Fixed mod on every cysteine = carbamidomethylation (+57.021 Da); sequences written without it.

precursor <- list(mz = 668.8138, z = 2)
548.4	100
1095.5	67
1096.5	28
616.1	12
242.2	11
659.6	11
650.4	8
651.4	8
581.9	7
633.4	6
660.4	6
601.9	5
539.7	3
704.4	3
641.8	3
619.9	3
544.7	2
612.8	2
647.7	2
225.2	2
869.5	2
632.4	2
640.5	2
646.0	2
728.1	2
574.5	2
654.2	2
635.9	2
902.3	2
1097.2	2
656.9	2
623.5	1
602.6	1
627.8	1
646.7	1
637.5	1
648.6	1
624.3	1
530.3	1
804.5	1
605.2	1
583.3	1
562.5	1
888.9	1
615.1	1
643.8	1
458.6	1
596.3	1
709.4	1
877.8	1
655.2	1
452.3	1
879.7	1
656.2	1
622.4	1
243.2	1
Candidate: LQPECQETGFK
Estimated confidence: 90%
Also possible: none found
Theoretical neutral mass: 1335.6129 Da | Error: +0.1 ppm | Matched intensity: 65% | Bond coverage: 1 of 10 | Order not fixed by the main ion series: L1-Q2, P3-K11
Labelled peaks: y(9) at 1095.5 | y(9)++ at 548.4 | b(2) at 242.2 | p-H2O++ at 659.6 | y(9) isotope at 1096.5

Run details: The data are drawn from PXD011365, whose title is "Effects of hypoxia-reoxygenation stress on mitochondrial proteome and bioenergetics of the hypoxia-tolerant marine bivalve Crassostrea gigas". Taxonomy: Magallana gigas. Experimental condition: material: gill mitochondria; extract: phosphoprotein-enriched mitochondrial proteins. The proteins were cleaved with trypsin. The fragment scans are low resolution (about ±0.5 m/z).